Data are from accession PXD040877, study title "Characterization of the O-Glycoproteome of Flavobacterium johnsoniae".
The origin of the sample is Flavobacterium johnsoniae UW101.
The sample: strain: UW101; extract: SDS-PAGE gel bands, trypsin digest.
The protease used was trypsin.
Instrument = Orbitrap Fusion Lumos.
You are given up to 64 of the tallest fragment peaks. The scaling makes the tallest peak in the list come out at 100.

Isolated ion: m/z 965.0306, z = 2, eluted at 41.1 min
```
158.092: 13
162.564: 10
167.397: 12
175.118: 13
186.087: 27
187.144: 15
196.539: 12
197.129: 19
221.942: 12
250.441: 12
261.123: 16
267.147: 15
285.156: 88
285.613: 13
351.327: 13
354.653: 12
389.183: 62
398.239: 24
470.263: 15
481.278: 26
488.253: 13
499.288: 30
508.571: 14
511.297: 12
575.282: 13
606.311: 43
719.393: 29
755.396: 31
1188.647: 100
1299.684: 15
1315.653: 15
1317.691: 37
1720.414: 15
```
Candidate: NAVLTIEPGTTIIGDVSTK (probable)
Theoretical neutral mass: 1928.0466 Da
Matched intensity: 58%
Bonds covered: 8 of 18
Protein: T9SS C-terminal target domain-containing protein (Fjoh_3194, A5FF07)
Protein positions: 79-97
Species: Flavobacterium johnsoniae
Observed mass: 1928.047 Da
Cleavage: one end was not made by the enzyme
Residues whose order the peaks leave open: N1-A2, P8-I12, G14-K19
Peak annotations: 158.09 a2; 186.09 b2; 267.15 b3-H2O; 285.16 b3; 398.24 b4; 470.26 internal PGTTI; 481.28 b5-H2O; 499.29 b5; 606.31 y6; 719.39 y7; 1188.65 y12; 1299.68 y13-H2O; 1317.69 y13